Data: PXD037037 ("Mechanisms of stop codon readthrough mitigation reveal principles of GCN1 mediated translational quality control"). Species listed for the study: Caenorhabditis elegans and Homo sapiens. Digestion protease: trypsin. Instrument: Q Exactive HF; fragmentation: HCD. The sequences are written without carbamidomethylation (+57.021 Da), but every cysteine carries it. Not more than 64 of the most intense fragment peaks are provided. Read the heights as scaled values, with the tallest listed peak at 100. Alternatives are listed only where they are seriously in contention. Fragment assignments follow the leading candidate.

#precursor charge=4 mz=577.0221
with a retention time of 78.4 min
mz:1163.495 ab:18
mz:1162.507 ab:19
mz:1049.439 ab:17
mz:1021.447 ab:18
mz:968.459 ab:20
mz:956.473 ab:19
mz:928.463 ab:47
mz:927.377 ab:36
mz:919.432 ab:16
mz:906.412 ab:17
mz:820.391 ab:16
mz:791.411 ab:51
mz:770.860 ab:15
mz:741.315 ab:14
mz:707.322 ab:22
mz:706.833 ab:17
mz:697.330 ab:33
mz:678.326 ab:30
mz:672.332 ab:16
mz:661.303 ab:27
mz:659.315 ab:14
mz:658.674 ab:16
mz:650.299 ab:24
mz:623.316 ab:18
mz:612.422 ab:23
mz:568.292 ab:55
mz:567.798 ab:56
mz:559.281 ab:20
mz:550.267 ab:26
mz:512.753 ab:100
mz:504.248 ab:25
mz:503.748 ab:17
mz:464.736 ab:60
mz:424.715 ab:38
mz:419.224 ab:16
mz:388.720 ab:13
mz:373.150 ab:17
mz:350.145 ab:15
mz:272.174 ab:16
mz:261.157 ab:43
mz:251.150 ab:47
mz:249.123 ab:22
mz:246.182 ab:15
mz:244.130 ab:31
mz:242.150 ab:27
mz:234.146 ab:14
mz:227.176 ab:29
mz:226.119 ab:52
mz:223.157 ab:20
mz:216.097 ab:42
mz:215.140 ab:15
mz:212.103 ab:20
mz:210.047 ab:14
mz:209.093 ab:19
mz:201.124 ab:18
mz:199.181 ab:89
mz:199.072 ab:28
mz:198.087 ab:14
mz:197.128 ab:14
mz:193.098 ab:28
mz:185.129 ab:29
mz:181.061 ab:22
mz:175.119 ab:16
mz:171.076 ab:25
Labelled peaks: 198.087 is b2-H2O, 199.072 is b2-NH3, 216.097 is b2, 244.130 is y2-NH3, 261.157 is y2, 419.224 is y4, 464.736 is y8++, 550.267 is y5, 623.316 is y11++, 661.303 is y6-NH3, 678.326 is y6, 697.330 is y18+++, 791.411 is y7, 928.463 is y8
Proposed peptide: TNDQDRDSQGFIHLQMGTNK
Certainty: good, 90%
Modified residues: none
Elemental formula: C94H149N31O35S
Calculated mass: 2304.0553 Da
Error: +1.7 ppm
Intensity explained: 27%
Cleavages seen: 8 of 19
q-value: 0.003
Organism: Caenorhabditis elegans
Measured neutral mass: 2304.059 Da
Order taken from the database: T1-N2, D3-Q9, G10-I12, G17-T18, N19-K20